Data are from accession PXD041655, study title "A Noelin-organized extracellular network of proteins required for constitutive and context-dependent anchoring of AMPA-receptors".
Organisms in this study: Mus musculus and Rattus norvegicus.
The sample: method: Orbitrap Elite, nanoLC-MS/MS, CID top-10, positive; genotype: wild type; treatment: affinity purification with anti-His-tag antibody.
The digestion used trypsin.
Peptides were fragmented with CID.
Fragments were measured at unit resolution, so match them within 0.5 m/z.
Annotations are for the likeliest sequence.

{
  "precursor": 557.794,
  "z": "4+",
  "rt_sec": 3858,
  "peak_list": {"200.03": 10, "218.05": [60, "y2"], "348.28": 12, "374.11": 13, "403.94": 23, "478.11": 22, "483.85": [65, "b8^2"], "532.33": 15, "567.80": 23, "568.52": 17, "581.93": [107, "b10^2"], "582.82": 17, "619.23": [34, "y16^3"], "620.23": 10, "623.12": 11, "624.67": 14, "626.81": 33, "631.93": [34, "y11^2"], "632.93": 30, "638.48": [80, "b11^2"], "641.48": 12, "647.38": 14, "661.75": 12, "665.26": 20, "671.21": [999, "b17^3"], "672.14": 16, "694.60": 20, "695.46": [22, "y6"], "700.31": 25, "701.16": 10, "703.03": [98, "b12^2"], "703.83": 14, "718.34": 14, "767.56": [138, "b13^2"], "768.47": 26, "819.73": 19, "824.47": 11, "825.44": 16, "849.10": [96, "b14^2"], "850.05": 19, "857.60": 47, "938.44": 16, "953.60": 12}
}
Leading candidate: M[Oxidation]D[Dehydrated]ELRPLIPVLEEYKADAK (medium, 65%); alternatively M[Oxidation]DE[Dehydrated]LRPLIPVLEEYKADAK (very low, 20%)
Precursor neutral mass: 2227.147 Da